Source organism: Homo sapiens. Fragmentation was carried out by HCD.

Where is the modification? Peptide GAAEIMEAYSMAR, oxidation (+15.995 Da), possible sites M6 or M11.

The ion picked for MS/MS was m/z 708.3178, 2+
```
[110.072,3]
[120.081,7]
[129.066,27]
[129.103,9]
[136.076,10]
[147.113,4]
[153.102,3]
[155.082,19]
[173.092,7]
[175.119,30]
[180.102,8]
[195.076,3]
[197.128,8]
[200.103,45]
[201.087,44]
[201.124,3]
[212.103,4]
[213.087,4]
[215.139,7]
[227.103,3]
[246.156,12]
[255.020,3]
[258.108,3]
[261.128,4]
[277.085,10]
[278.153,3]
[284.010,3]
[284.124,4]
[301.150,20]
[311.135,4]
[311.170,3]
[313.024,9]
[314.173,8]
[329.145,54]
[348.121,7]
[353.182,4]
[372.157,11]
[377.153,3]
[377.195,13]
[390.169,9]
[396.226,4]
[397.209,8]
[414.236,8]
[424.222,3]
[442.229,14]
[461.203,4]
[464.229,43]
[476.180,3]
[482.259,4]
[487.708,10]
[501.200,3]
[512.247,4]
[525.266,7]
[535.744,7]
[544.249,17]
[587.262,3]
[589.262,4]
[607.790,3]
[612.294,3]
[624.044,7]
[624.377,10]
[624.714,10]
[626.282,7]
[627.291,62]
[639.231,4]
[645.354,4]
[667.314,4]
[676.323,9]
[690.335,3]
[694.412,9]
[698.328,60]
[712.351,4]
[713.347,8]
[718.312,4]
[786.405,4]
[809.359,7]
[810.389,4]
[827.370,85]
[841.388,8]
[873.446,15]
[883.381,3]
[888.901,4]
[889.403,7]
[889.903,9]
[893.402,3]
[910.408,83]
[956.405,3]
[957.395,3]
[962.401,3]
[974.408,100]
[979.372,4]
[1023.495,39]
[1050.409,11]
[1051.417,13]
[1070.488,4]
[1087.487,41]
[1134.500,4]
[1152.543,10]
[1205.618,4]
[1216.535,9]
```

The site of modification is M6; the peptide is GAAEIM[Oxidation]EAYSMAR. A modification at M6 accounts for y5 at 627.291, y6 at 698.328 and y7 at 827.370, whereas one at M11 does not.

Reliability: almost certain
Fragment assignments:
ion	m/z
b2	129.07
imm(Y)	136.08
internal AE-CO	173.09
y1	175.12
b3	200.10
internal AE	201.09
y2	246.16
internal IM[Oxidation]	261.13
internal M[Oxidation]E	277.09
a4	301.15
b4-H2O	311.14
internal AEI	314.17
b4	329.15
internal M[Oxidation]EA	348.12
internal EIM[Oxidation]-H2O	372.16
y3	377.20
internal EIM[Oxidation]	390.17
a5	414.24
b5-H2O	424.22
b5	442.23
internal AEIM[Oxidation]	461.20
y4	464.23
y8²⁺	487.71
y9-CH4SO²⁺	512.25
b6-CH4SO	525.27
y9²⁺	544.25
b6	589.26
y5	627.29
parent-CH4SO²⁺	676.32
y6	698.33
b7	718.31
y7-H2O	809.36
y7	827.37
y8-CH4SO	910.41
y8-H2O	956.41
y8	974.41
y9-CH4SO	1023.50
y9	1087.49
y10-CH4SO	1152.54
y10	1216.54